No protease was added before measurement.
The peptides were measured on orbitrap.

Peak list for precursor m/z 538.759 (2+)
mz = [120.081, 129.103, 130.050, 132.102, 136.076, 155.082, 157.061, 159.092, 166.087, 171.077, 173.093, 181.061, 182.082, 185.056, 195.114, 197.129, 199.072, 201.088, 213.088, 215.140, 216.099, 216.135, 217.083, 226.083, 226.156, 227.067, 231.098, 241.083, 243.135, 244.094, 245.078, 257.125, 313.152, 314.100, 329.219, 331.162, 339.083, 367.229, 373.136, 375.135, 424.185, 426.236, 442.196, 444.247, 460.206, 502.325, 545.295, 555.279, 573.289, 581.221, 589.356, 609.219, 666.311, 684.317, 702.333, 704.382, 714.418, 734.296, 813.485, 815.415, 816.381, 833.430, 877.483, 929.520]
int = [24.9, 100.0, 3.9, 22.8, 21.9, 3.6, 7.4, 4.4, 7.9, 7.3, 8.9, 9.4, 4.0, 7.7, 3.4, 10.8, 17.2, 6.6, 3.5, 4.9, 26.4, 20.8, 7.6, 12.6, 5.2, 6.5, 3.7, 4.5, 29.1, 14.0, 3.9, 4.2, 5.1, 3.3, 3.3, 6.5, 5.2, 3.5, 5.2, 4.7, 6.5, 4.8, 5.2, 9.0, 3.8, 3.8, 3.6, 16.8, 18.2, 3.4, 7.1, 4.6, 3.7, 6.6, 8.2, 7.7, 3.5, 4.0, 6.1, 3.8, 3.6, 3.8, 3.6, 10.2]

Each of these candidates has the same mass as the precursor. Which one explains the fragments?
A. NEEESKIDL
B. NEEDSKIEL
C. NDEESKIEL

Candidate B: NEEDSKIEL. Number of matched b and y ions: 5 for A, 8 for B and 4 for C.

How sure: 99%
Assignments:
132.102  y1
216.099  a2
226.083  b2-18
227.067  b2-17
243.135  y2-18
244.094  b2
313.152  internal DSK-18
329.219  internal SKI
331.162  internal DSK
373.136  b3
444.247  internal DSKI
460.206  internal EDSK
502.325  y4
589.356  y5
704.382  y6
815.415  y7-18
816.381  b7
833.430  y7